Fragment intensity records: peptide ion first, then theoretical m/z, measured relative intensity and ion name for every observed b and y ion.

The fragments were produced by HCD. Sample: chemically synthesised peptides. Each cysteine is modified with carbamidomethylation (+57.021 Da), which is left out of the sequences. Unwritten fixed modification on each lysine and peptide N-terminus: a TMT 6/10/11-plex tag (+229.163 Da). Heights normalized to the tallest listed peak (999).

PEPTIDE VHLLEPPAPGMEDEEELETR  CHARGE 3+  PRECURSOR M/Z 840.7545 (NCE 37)
175.12 (260) (y1), 233.65 (70) (b2^2), 276.17 (310) (y2), 290.19 (240) (b3^2), 329.24 (340) (b1), 346.74 (130) (b4^2)
405.21 (70) (y3), 411.26 (180) (b5^2), 459.78 (430) (b6^2), 466.30 (999) (b2), 508.31 (20) (b7^2), 518.29 (160) (y4)
543.83 (10) (b8^2), 579.38 (849) (b3), 647.34 (130) (y5), 692.47 (549) (b4), 717.81 (260) (y12^2), 753.32 (20) (y13^2)
776.38 (180) (y6), 821.51 (979) (b5), 850.38 (250) (y15^2), 905.42 (320) (y7), 918.56 (60) (b6), 1020.45 (260) (y8)
1086.65 (60) (b8), 1149.49 (200) (y9), 1173.57 (30) (b19^2), 1280.53 (120) (y10), 1337.55 (270) (y11), 1434.61 (500) (y12)
1505.64 (70) (y13), 1602.70 (120) (y14), 1699.75 (30) (y15)

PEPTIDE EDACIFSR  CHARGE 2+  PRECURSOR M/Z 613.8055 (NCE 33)
175.12 (739) (y1), 262.15 (110) (y2), 359.21 (280) (b1), 409.22 (90) (y3), 474.24 (999) (b2), 522.30 (60) (y4)
545.28 (200) (b3), 682.33 (80) (y5), 705.31 (719) (b4), 753.37 (809) (y6), 818.39 (589) (b5), 868.40 (240) (y7)
965.46 (240) (b6), 1052.49 (140) (b7)

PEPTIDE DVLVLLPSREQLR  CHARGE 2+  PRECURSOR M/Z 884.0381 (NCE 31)
175.12 (190) (y1), 288.20 (20) (y2), 345.20 (120) (b1), 416.26 (130) (y3), 444.27 (120) (b2), 545.30 (30) (y4)
556.33 (10) (y9^2), 557.35 (150) (b3), 656.42 (170) (b4), 662.41 (30) (y11^2), 711.94 (999) (y12^2), 740.44 (30) (b11^2)
769.50 (190) (b5), 796.98 (70) (b12^2), 882.59 (160) (b6), 885.49 (120) (y7), 998.57 (60) (y8), 1111.66 (80) (y9)
1210.73 (50) (y10), 1323.81 (50) (y11), 1351.81 (30) (b10), 1422.88 (20) (y12), 1479.87 (20) (b11), 1592.96 (60) (b12)

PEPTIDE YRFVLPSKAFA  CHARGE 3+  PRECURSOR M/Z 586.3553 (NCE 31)
237.12 (161) (y2), 275.17 (196) (b2^2), 348.71 (107) (b3^2), 398.24 (268) (b4^2), 425.26 (589) (y6^2), 454.78 (820) (b5^2)
481.80 (107) (y7^2), 503.31 (125) (b6^2), 546.82 (71) (b7^2), 665.42 (89) (y4), 682.92 (107) (y10^2), 725.45 (107) (b8^2)
752.45 (285) (y5), 760.97 (178) (b9^2), 795.47 (71) (b4), 849.50 (999) (y6), 908.56 (143) (b5), 962.59 (107) (y7)
1208.72 (36) (y9)

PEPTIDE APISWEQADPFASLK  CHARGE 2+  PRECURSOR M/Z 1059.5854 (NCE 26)
301.21 (370) (b1), 376.28 (190) (y1), 398.26 (10) (b2), 489.36 (70) (y2), 511.34 (120) (b3), 576.39 (140) (y3)
598.38 (90) (b4), 647.43 (60) (y4), 784.46 (70) (b5), 891.55 (999) (y6), 909.49 (310) (y14^2), 913.50 (110) (b6)
1006.58 (90) (y7), 1041.56 (70) (b7), 1077.61 (60) (y8), 1112.59 (60) (b8), 1205.67 (70) (y9), 1227.62 (490) (b9)
1334.72 (40) (y10), 1520.79 (10) (y11), 1542.78 (10) (b12), 1607.83 (10) (y12), 1817.96 (10) (y14)

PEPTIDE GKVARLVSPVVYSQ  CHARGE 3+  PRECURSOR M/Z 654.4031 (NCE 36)
147.08 (330) (y1), 234.11 (360) (y2), 397.17 (40) (y3), 485.83 (30) (b5^2), 542.37 (20) (b6^2), 591.91 (50) (b7^2)
635.42 (110) (b8^2), 644.45 (10) (b2), 683.95 (110) (b9^2), 733.48 (999) (b10^2), 783.02 (599) (b11^2), 864.55 (120) (b12^2)
908.07 (30) (b13^2)